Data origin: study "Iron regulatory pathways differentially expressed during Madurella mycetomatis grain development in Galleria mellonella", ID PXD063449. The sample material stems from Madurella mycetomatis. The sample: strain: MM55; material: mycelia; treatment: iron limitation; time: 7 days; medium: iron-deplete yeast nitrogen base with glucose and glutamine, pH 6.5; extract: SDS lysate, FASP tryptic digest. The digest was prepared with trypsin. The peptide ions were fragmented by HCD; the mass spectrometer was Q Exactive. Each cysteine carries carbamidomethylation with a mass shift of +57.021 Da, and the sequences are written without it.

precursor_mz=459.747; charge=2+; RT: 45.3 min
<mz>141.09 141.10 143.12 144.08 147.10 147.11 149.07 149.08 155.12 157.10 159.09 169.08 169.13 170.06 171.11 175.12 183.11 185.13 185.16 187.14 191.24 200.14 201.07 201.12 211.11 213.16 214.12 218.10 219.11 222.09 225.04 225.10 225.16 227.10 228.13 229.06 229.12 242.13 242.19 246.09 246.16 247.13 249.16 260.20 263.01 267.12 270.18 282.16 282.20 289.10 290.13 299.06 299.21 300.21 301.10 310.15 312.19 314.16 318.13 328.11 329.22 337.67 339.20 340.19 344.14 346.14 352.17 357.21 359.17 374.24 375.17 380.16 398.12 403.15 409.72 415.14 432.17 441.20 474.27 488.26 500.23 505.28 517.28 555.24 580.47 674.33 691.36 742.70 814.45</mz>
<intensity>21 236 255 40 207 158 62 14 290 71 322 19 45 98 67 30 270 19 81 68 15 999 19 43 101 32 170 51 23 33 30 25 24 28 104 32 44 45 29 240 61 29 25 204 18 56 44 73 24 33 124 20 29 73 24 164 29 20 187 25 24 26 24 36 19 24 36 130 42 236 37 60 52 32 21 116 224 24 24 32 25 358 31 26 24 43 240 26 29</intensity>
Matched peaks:
147.11,y1
260.20,y2
374.24,y3
505.28,y4
691.36,y5
228.13,b2
242.19,y2-H2O
357.21,y3-NH3
488.26,y4-NH3
674.33,y5-NH3
337.67,y5-NH3++
211.11,b2-NH3
200.14,a2
359.17,int MNL
432.17,int WMN
159.09,imm. W
Call: NIWMNLK
Confidence in the match: 98%
Theoretical neutral mass: 917.4793 Da
Intensity explained: 42%
Bonds covered: 5 of 6
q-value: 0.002
Organism: Madurella mycetomatis
Neutral mass: 917.479 Da
Specificity: one end was not made by the enzyme